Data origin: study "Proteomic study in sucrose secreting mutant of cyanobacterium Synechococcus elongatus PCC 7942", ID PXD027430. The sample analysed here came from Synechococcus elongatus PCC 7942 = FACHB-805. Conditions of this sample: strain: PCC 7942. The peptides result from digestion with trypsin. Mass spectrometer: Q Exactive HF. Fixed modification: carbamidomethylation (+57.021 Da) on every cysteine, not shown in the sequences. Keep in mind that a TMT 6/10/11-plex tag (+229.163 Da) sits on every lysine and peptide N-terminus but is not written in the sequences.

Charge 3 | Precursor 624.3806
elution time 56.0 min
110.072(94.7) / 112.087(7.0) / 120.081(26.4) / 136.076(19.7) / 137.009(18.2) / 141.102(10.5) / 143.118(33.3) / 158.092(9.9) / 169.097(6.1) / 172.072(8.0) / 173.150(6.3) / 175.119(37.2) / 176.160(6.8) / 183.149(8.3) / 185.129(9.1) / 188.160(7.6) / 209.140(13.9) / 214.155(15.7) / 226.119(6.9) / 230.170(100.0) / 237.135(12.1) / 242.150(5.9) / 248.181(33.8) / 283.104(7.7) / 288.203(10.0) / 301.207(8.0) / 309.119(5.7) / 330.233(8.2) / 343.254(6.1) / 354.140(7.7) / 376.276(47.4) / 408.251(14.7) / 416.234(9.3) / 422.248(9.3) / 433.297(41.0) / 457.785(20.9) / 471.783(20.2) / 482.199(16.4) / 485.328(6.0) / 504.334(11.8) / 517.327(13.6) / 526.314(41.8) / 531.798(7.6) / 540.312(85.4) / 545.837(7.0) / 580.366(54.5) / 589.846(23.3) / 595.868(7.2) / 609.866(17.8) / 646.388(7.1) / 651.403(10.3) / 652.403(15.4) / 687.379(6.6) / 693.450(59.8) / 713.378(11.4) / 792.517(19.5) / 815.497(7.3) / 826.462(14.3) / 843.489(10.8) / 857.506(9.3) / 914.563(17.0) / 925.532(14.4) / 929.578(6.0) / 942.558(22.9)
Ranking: {"ADRTGIVHVLFGK": 0.99}
Error: +0.3 ppm; Explained intensity: 61%; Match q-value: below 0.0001; Precursor neutral mass: 1870.120 Da
Interpreted peaks: 376.28 y1 +K, 433.30 y2 +G, 580.37 y3 +F, 693.45 y4 +L, 792.52 y5 +V, 929.58 y6 +H, 301.21 b1 +A, 416.23 b2 +D, 843.49 b6, 422.25 b6^2, 942.56 b7 +V, 471.78 b7^2, 540.31 b8^2 +H, 589.85 b9^2 +V, 646.39 b10^2 +L, 713.38 b5-NH3, 826.46 b6-NH3, 925.53 b7-NH3, 531.80 b8-NH3^2, 815.50 a6, 914.56 a7, 209.14 int. VH-CO, 237.14 int. VH, 110.07 imm H, 112.09 imm R-NH3, 120.08 imm F, 230.17 whole tag